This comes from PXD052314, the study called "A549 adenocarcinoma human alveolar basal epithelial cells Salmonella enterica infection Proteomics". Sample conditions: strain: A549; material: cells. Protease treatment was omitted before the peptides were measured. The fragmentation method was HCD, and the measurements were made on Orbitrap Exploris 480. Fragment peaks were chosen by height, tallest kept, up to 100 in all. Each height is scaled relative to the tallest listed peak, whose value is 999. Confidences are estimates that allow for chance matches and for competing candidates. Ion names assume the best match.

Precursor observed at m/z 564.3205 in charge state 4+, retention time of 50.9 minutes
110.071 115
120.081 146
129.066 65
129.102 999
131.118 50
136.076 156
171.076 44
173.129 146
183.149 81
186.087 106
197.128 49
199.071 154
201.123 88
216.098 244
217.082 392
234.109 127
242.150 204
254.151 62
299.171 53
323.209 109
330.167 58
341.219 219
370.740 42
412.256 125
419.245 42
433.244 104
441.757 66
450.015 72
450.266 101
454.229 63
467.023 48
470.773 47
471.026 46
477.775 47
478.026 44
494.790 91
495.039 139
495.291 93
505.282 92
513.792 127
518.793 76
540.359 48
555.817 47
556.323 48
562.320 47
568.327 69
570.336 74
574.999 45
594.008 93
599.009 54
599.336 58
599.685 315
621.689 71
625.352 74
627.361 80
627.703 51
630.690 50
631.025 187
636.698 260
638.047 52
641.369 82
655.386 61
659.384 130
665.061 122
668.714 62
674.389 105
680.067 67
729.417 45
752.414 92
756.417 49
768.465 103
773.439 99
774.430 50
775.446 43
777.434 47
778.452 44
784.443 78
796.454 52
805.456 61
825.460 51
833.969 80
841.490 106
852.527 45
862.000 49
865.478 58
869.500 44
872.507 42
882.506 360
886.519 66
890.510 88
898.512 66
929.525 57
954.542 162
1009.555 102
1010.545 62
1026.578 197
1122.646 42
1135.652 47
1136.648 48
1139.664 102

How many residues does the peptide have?
Length: 21 residues.

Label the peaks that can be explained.
- 234.109: y2 +QS
- 242.150: b2 +[+42.0106]-AK
- 341.219: b3 +V
- 412.256: b4 +A
- 655.386: b6 +KD
- 768.465: b7 +L
- 882.506: b8 +N
- 441.757: b8++
- 518.793: b10++ +PG
- 1135.652: b11 +V
- 568.327: b11++
- 805.456: b15++
- 862.000: b16++ +L
- 574.999: b16+++
- 890.510: b17++ +G
- 594.008: b17+++
- 954.542: b18++ +Q
- 636.698: b18+++
- 674.389: b19+++ +L
- 216.098: y2-H2O
- 217.082: y2-NH3
- 330.167: y3-NH3
- 323.209: b3-H2O
- 865.478: b8-NH3
- 433.244: b8-NH3++
- 796.454: b15-H2O++
- 254.151: int PGV
- 299.171: int LGQ
- 1136.648: b11 M+1

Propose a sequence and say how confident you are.
[+42.0106]-AKVAKDLNPGVKKMSLGQLQS
How sure: 0.99

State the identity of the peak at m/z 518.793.
The ion at m/z 518.793 is b10++, corresponding to the first 10 residues (AKVAKDLNPG), charge 2+.